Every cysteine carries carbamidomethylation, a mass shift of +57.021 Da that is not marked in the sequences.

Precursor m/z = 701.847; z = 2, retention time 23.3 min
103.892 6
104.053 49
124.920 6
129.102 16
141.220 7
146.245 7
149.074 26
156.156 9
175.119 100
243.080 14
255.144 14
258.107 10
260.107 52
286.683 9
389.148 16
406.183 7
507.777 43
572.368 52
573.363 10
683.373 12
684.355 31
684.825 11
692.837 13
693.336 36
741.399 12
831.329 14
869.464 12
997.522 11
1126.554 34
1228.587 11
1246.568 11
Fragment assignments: imm M = 104.053, y1 = 175.119, b2-NH3 = 243.080, internal QE = 258.107, b2 = 260.107, b3 = 389.148, y8++ = 507.777, y4 = 572.368, prec-H2O++ = 692.837, prec-NH3++ = 693.336, y6-NH3 = 741.399, b7 = 831.329, y7-NH3 = 869.464, y8-NH3 = 997.522, y9-NH3 = 1126.554, b10 = 1228.587
Proposed sequence: MQEQQADLQRR, probability 90%
Elemental formula: C55H95N21O20S | Matched intensity: 73% | From protein: Dynactin subunit 1 (DCTN1, Q14203) | Residues: 265-275 | Measured neutral mass: 1401.679 Da | Stretches of unproven order: M1-Q2, Q4-D7, L8-R10

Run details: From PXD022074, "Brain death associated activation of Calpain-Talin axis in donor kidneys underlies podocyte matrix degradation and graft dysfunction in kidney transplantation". The origin of the sample is Homo sapiens. Conditions of this sample: run type: fraction series; material: kidney cortex biopsy, pooled; fraction: gel slice 06. enzyme=trypsin. Mass spectrometer: Q Exactive HF.